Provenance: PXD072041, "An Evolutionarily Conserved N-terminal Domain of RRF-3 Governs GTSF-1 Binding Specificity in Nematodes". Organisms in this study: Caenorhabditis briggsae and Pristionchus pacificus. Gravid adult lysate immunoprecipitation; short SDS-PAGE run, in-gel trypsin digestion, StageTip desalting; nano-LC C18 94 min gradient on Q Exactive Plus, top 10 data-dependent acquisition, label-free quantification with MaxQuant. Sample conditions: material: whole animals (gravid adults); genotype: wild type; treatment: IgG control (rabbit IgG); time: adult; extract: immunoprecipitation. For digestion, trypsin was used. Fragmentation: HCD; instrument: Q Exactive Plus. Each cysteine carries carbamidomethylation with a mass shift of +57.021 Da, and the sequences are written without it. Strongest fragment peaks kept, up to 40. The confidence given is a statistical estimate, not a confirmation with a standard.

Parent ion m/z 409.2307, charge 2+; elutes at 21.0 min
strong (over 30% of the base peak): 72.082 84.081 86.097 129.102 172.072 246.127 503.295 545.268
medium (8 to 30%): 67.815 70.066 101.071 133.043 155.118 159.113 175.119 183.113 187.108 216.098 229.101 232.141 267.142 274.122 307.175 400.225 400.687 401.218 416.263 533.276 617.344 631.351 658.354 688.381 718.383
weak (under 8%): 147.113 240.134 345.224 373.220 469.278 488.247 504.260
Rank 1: VSQSAIGR, 99%
Theoretical neutral mass: 816.4454 Da | Cleavages seen: 7 of 7 | Protein match: Major facilitator superfamily (MFS) profile domain-containing protein (WBGene00304987, A0A8R1V380) | Position in protein: 141-148 | Taxon: Pristionchus pacificus | Observed mass: 816.447 Da | Residues whose order the peaks leave open: none
Fragment assignments:
72.082: immonium V
86.097: immonium L/I
503.295: y5
159.113: a2
718.383: y7
631.351: y6
101.071: immonium Q
187.108: b2
175.119: y1
307.175: y6-H2O^2
232.141: y2
416.263: y4
400.225: prec-H2O^2
345.224: y3